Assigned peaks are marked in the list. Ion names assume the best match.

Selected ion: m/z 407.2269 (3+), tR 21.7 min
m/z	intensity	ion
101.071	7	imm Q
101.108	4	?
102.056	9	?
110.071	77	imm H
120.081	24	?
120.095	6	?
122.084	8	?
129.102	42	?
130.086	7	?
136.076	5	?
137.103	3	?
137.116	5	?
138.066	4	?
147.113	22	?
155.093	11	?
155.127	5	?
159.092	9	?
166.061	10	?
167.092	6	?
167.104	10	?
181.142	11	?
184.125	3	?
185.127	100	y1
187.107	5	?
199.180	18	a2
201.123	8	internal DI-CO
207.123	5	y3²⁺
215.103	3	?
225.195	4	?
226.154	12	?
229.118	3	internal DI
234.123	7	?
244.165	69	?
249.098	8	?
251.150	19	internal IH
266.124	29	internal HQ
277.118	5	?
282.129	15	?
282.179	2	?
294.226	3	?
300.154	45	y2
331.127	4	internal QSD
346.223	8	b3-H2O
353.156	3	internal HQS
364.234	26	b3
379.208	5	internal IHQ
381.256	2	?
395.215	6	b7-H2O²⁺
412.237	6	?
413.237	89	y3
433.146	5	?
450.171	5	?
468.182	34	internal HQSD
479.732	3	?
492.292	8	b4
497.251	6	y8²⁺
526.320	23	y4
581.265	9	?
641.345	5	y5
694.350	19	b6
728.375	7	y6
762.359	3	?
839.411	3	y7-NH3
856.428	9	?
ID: LIHQSDIIDR(+10.01), very strong, 99%
Chemical formula: C46[13C]6H88N12[15N]4O17
Theoretical neutral mass: 1218.6596 Da
Error: -0.6 ppm
Intensity explained: 60%
Cleavages seen: 8 of 9
Order not fixed by the main ion series: none

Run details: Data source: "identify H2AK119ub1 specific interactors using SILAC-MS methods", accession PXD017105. Biological source: Homo sapiens. The peptides result from digestion with trypsin. Spectra were acquired by HCD fragmentation; the instrument was Q Exactive.